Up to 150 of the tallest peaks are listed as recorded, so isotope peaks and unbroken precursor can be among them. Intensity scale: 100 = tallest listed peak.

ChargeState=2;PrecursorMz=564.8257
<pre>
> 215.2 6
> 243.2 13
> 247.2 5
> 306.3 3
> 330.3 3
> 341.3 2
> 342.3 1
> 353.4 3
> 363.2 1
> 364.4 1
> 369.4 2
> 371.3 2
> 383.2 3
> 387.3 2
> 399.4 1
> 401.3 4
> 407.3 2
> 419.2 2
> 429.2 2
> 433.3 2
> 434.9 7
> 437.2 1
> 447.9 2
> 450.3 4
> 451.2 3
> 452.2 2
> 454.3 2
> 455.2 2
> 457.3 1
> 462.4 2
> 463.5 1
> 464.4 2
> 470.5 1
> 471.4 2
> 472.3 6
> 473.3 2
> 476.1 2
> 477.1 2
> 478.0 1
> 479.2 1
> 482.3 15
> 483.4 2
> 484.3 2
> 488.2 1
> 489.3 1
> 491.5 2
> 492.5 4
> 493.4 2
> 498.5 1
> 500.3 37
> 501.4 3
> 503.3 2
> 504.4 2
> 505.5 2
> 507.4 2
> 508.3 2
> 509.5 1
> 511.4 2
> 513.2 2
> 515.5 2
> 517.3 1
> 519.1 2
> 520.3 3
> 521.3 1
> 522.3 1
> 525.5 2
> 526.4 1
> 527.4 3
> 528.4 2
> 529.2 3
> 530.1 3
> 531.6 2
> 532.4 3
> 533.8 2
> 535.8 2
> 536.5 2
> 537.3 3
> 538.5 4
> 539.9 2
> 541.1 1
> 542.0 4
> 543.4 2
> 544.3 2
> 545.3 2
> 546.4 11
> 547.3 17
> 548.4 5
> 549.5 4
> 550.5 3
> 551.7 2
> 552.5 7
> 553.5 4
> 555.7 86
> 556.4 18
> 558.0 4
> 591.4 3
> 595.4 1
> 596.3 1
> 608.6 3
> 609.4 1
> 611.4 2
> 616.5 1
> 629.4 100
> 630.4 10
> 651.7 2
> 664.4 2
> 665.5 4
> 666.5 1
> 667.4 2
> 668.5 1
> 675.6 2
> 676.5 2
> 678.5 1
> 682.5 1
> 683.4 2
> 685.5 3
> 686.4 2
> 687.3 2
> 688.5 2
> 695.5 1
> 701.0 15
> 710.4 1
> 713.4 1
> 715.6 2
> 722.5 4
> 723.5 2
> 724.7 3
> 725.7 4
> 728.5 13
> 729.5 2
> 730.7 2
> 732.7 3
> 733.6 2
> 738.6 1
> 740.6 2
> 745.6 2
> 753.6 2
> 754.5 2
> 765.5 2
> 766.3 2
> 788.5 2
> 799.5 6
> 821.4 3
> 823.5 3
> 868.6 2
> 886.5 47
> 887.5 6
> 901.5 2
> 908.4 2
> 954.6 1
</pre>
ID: LESAVPLLMR (prob. 99%)
Elemental formula: C50H89N13O14S; Calculated monoisotopic mass: 1127.6373 Da; Error: -0.4 ppm; Residues whose order the peaks leave open: L1-E2, M9-R10
Peak labels: y5 (629.4), p-H2O 2+ (555.7), y8 (886.5), b5 (500.3), b5-H2O (482.3), y6 (728.5), b2 (243.2), y5 isotope (630.4), a5 (472.3), a2 (215.2), y8 isotope (887.5), y7 (799.5), b3 (330.3), b4-H2O (383.2), b5 isotope (501.4), y4 (532.4), b8 (823.5), y3 (419.2), b5-H2O isotope (483.4), y6 isotope (729.5)

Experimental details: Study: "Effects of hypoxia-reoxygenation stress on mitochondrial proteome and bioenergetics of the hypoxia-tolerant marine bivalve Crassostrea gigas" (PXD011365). The sample was sourced from Magallana gigas. The sample: material: gill mitochondria; extract: phosphoprotein-enriched mitochondrial proteins. Cleavage enzyme: trypsin. MS2 resolution: low (0.5 m/z tolerance).